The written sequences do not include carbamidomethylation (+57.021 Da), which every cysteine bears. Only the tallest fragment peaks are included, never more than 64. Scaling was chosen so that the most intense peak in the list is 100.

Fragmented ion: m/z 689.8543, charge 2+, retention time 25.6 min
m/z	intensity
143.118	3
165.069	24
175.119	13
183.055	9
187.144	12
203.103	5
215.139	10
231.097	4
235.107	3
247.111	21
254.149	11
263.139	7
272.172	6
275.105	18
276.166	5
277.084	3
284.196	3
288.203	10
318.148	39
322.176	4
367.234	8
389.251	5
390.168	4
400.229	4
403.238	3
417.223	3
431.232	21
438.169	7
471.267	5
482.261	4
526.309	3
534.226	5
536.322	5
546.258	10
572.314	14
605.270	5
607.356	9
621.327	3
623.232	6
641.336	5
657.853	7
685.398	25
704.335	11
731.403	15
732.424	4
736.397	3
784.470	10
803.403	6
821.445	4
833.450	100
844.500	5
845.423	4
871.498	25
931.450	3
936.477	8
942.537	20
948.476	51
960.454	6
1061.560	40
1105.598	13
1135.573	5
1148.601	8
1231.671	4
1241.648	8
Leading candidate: [Acetyl]-M[Oxidation]KIDPEAFITR (very high)
Modified residues: acetylation on the N-terminus and oxidation on M1; Formula: C61H99N15O19S; Monoisotopic mass: 1377.6962 Da; Share of listed intensity explained: 50%; Bond coverage: 9 of 10; From protein: Stalled ribosome sensor GCN1 (GCN1, Q92616); Taxon: Homo sapiens; Precursor neutral mass: 1377.694 Da; Residues the ladder does not order: M1-K2
Identified fragments: 175.119 y1 | 187.144 internal-IT-CO | 215.139 internal-IT | 254.149 b2-CH4SO | 276.166 y2 | 318.148 b2 | 367.234 b3-CH4SO | 389.251 y3 | 403.238 a3 | 431.232 b3 | 482.261 b4-CH4SO | 536.322 y4 | 546.258 b4 | 607.356 y5 | 657.853 precursor-CH4SO^2 | 736.397 y6 | 833.450 y7 | 931.450 y8-NH3 | 948.476 y8 | 1061.560 y9

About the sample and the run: Source species: Homo sapiens. Conditions of this sample: run type: fraction series; strain: Jurkat; material: cell lysate; extract: ubiquitinated peptides (COFRADIC enrichment); method: Q Exactive. Enzyme used for proteolysis: trypsin. The fragmentation method was HCD.